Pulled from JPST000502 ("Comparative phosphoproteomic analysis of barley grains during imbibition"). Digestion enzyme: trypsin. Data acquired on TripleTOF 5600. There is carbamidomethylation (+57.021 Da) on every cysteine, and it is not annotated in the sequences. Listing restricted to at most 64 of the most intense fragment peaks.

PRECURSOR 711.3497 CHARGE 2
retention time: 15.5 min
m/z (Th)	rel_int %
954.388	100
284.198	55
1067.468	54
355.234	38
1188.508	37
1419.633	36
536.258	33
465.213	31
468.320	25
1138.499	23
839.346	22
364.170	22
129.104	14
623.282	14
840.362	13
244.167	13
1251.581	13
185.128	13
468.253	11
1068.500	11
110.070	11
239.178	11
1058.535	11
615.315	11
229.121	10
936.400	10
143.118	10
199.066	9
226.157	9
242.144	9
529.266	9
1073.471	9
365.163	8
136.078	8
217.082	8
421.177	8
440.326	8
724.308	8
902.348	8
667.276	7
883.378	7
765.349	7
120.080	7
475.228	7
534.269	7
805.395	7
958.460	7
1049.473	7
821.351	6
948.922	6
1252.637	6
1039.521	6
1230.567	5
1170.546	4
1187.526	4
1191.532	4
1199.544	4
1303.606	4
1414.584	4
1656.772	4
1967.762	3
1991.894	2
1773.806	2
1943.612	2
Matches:
1. GILAIDESSATCGK [almost certain]
Explained intensity: 57% | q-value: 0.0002
Ions assigned: 129.10 (y1-H2O), 143.12 (a2), 185.13 (internal LA), 217.08 (internal ES), 284.20 (b3), 355.23 (b4), 364.17 (y3), 440.33 (a5), 465.21 (y4), 468.32 (b5), 536.26 (y5), 623.28 (y6), 821.35 (y8-H2O), 839.35 (y8), 954.39 (y9), 1049.47 (y10-H2O), 1058.54 (b11), 1067.47 (y10), 1138.50 (y11), 1251.58 (y12)